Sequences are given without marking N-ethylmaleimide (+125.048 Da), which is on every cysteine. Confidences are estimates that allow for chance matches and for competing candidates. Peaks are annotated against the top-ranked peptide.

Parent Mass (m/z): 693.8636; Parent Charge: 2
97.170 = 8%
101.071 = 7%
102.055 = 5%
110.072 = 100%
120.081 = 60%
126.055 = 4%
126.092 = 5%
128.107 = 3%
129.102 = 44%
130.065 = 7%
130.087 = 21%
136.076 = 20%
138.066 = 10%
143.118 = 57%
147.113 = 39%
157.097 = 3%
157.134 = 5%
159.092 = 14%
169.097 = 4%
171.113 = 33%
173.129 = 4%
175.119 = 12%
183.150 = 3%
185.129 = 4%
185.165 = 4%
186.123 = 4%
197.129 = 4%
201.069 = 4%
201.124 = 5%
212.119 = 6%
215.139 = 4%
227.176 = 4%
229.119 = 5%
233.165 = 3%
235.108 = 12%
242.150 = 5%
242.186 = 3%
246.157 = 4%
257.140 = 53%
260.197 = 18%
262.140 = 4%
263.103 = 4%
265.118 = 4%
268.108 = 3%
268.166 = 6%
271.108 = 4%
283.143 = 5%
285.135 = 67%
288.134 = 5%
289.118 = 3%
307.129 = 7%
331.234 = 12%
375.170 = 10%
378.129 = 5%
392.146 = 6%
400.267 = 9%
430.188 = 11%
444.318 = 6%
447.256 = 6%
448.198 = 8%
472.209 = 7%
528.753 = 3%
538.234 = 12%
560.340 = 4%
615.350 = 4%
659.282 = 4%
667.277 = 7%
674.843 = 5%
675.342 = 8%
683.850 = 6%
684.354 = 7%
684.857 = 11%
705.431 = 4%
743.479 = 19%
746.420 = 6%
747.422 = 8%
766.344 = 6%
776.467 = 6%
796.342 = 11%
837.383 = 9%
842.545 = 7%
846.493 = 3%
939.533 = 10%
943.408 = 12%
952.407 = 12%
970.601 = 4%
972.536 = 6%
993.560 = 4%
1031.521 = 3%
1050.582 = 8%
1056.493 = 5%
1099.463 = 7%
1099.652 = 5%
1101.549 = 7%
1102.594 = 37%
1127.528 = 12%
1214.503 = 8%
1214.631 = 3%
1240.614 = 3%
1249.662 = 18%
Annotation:
- y1, 147.113
- y2, 260.197
- y3, 331.234
- y4, 444.318
- y6, 705.431
- y7, 776.467
- y8, 939.533
- y9, 1102.594
- y10, 1249.662
- b2, 285.135
- b3, 448.198
- b6, 796.342
- b7, 943.408
- b7++, 472.209
- b8, 1056.493
- b8++, 528.753
- b9, 1127.528
- b10, 1240.614
- y1-H2O, 129.102
- y1-NH3, 130.087
- y2-H2O, 242.186
- b3-H2O, 430.188
- a2, 257.140
- parent-H2O++, 684.857
- int. LA-CO, 157.134
- int. LA, 185.129
- int. YA, 235.108
- Imm-H, 110.072
- Imm-F, 120.081
- Imm-Y, 136.076
Proposed peptide: HFYYANFLALK (secure)
Formula: C70H95N15O15
Precursor mass error: -0.4 ppm
Share of listed intensity explained: 56%
Bonds covered: 10 of 10
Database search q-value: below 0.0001
Protein: Mediator of RNA polymerase II transcription subunit 16 (MED16, Q9W278)
Location: 511-521
Species: Drosophila melanogaster
Residues whose order the peaks leave open: none
Looks chimeric with: WTEQVGLTLIAR (2+, m/z 693.89): y1 175.119, y2 246.157, b2 288.134, y7 743.479, y8 842.545, y9 970.601, y10 1099.652

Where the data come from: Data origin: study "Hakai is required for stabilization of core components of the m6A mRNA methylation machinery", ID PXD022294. This one is from Drosophila melanogaster. Recorded for this sample: strain: S2R+; material: cells; genotype: control knockdown (lacZ dsRNA). Enzyme: trypsin. The mass spectrometer used was Q Exactive Plus, with HCD as the fragmentation method.